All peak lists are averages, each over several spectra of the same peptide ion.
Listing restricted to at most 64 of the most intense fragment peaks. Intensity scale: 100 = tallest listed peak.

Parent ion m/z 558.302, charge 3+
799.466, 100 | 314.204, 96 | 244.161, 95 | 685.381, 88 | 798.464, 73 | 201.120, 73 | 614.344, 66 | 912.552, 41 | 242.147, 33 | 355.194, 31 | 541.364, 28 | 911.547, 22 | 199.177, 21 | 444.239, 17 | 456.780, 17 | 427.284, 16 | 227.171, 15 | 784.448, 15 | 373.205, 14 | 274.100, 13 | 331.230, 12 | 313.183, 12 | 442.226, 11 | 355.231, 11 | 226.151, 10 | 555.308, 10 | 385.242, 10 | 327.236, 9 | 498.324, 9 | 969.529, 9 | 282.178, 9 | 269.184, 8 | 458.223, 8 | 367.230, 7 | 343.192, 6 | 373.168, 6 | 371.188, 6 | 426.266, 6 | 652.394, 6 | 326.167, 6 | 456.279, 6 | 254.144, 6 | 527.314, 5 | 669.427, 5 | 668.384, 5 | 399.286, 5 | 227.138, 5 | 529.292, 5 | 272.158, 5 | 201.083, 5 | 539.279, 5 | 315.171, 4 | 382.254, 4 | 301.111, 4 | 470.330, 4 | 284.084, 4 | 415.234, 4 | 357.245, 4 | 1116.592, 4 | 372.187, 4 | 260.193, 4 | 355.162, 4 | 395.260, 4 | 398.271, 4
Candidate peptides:
- LASGEVFGQDQPIALK | 0.99
Formula: C75H121N19O24
Organism: Zea mays
Residues whose order the peaks leave open: L1-S3, G4-E5, G8-Q9, P12-I13, L15-K16
Explained peaks:
260.193,y_2 +LK
331.230,y_3 +A
541.364,y_5 +PI
669.427,y_6 +Q
784.448,y_7 +D
969.529,y_9 +GQ
1116.592,y_10 +F
272.158,b_3 +LAS
458.223,b_5 +GE
314.204,y_3-NH3
427.284,y_4-NH3
652.394,y_6-NH3
254.144,b_3-H2O
539.279,b_6-H2O
244.161,a_3
274.100,int. SGE
282.178,int. PIA
301.111,int. GQD
373.168,int. SGEV
395.260,int. PIAL

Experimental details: Origin (species): Zea mays. For these spectra the fragmentation method was CID.